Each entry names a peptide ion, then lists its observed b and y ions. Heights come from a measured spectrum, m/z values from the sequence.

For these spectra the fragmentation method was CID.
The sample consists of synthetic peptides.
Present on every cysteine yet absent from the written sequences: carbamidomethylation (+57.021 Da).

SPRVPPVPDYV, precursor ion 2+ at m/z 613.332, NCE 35
- (185.092 0.3) <b2>
- (269.161 0.5) <b5^2>
- (281.150 7.2) <y2>
- (317.687 0.1) <b6^2>
- (341.193 1.9) <b3>
- (367.221 2.6) <b7^2>
- (396.177 0.5) <y3>
- (415.748 1.2) <b8^2>
- (440.262 10.1) <b4>
- (473.261 3.9) <b9^2>
- (493.229 76.3) <y4>
- (521.290 0.6) <y9^2>
- (537.314 2.0) <b5>
- (554.793 84.6) <b10^2>
- (592.298 0.8) <y5>
- (634.367 0.3) <b6>
- (689.350 1.1) <y6>
- (733.436 100.0) <b7>
- (786.403 9.4) <y7>
- (830.488 0.3) <b8>
- (885.472 1.1) <y8>
- (945.515 7.1) <b9>
- (1041.573 0.4) <y9>
- (1108.579 0.6) <b10>

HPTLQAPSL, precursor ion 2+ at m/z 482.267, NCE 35
- (219.134 2.2) <y2>
- (225.129 0.1) <b4^2>
- (235.119 3.2) <b2>
- (289.158 0.1) <b5^2>
- (316.187 85.2) <y3>
- (324.677 1.2) <b6^2>
- (336.167 0.2) <b3>
- (373.203 11.6) <b7^2>
- (387.224 20.2) <y4>
- (416.719 9.4) <b8^2>
- (449.251 2.1) <b4>
- (515.282 1.6) <y5>
- (577.309 21.4) <b5>
- (628.366 0.3) <y6>
- (648.346 100.0) <b6>
- (729.414 1.3) <y7>
- (745.399 0.5) <b7>
- (826.467 0.2) <y8>
- (832.431 9.3) <b8>

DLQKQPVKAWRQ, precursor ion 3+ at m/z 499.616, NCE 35
- (147.076 1.2) <y1>
- (152.092 0.1) <y2^2>
- (229.118 17.8) <b2>
- (243.140 0.5) <b4^2>
- (245.132 0.7) <y3^2>
- (280.651 5.0) <y4^2>
- (303.178 5.4) <y2>
- (307.169 2.5) <b5^2>
- (344.698 26.5) <y5^2>
- (355.695 11.2) <b6^2>
- (357.177 10.0) <b3>
- (394.232 2.3) <y6^2>
- (405.229 3.3) <b7^2>
- (442.759 52.0) <y7^2>
- (469.277 1.8) <b8^2>
- (485.272 14.5) <b4>
- (489.257 44.3) <y3>
- (504.795 0.5) <b9^2>
- (506.788 11.1) <y8^2>
- (560.294 100.0) <y4>
- (570.835 88.1) <y9^2>
- (613.330 35.5) <b5>
- (634.865 81.0) <y10^2>
- (675.886 17.8) <b11^2>
- (688.389 78.1) <y5>
- (691.407 3.8) <y11^2>
- (710.383 4.0) <b6>
- (787.457 8.0) <y6>
- (809.452 17.2) <b7>
- (884.510 20.5) <y7>
- (937.547 1.7) <b8>
- (1008.584 0.2) <b9>
- (1012.569 3.7) <y8>
- (1140.664 0.1) <y9>

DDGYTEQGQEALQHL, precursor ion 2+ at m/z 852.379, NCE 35
- (269.161 10.8) <y2>
- (288.083 7.2) <b3>
- (397.219 8.3) <y3>
- (448.235 0.6) <y8^2>
- (451.146 12.6) <b4>
- (510.303 39.8) <y4>
- (512.265 1.0) <y9^2>
- (552.194 14.5) <b5>
- (576.786 1.6) <y10^2>
- (581.341 40.4) <y5>
- (627.310 12.8) <y11^2>
- (681.236 18.4) <b6>
- (708.841 17.7) <y12^2>
- (710.383 37.8) <y6>
- (737.352 26.9) <y13^2>
- (786.832 31.5) <b14^2>
- (794.866 2.4) <y14^2>
- (809.295 31.4) <b7>
- (838.442 12.3) <y7>
- (866.316 3.9) <b8>
- (895.463 100.0) <y8>
- (994.375 17.3) <b9>
- (1023.522 57.1) <y9>
- (1123.417 23.7) <b10>
- (1152.564 57.3) <y10>
- (1194.455 33.9) <b11>
- (1253.612 71.5) <y11>
- (1307.539 17.5) <b12>
- (1416.675 1.2) <y12>
- (1435.597 9.0) <b13>
- (1473.697 0.9) <y13>

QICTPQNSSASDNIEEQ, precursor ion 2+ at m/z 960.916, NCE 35
- (276.119 3.4) <y2>
- (402.181 11.5) <b3>
- (405.162 18.7) <y3>
- (503.228 41.9) <b4>
- (518.246 10.3) <y4>
- (600.281 1.2) <b5>
- (632.289 16.3) <y5>
- (728.340 21.1) <b6>
- (747.316 16.8) <y6>
- (834.348 100.0) <y7>
- (842.383 29.6) <b7>
- (905.385 61.0) <y8>
- (929.415 46.1) <b8>
- (992.417 40.6) <y9>
- (1016.447 50.2) <b9>
- (1079.449 32.5) <y10>
- (1087.484 77.8) <b10>
- (1174.516 29.0) <b11>
- (1193.492 25.0) <y11>
- (1289.543 26.2) <b12>
- (1321.550 1.3) <y12>
- (1403.586 11.6) <b13>
- (1418.603 76.6) <y13>
- (1516.670 42.0) <b14>
- (1519.651 17.3) <y14>
- (1645.712 31.1) <b15>
- (1679.681 0.7) <y15>
- (1774.755 17.4) <b16>